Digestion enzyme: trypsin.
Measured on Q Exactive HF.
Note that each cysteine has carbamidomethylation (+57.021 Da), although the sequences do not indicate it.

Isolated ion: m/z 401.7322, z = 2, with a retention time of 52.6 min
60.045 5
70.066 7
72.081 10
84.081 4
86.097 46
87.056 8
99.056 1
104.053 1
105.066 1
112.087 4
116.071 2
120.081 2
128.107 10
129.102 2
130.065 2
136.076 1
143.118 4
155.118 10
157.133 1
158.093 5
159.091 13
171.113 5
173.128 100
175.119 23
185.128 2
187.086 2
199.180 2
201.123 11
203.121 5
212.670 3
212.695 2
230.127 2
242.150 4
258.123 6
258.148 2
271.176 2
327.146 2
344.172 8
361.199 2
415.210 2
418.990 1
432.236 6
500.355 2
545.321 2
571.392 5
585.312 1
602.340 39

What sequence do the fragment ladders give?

The precursor ion (m/z 401.7322, charge 2+) has a neutral mass of 801.450 Da.

y series | from C-terminus | start H2O + H+ (19.018):
y1 175.119: +156.101 = R
y2 361.199: +186.080 = W
y3 432.236: +71.037 = A
y4 545.321: +113.085 = L/I
y5 602.340: +57.019 = G
Last y ion to MH+: 200.12 = maybe L/I + S, or T + V; order not shown

b fragments, read from the N-terminus, starting with one proton (1.007):
b2 201.123: +200.116 = maybe L/I + S, or T + V; order not shown
b3 258.148: +57.025 = G

Together the steps give <200.116>GLAWR, with each open stretch written as its mass. L is written for L/I.

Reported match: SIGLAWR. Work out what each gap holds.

200.116 Da is SI, whose residues add up to 200.116.
Whole peptide: calculated 801.450 Da, measured 801.450.

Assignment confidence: 0.98
Marked peaks:
175.119  y1
361.199  y2
432.236  y3
545.321  y4
602.340  y5
201.123  b2
258.148  b3
158.093  y1-NH3
344.172  y2-NH3
415.210  y3-NH3
585.312  y5-NH3
60.045  a1
173.128  a2
143.118  IG-CO internal
157.133  LA-CO internal
171.113  IG internal
185.128  LA internal
230.127  AW-CO internal
242.150  GLA internal
258.123  AW internal
86.097  L/I immonium
112.087  R-NH3 immonium
159.091  W immonium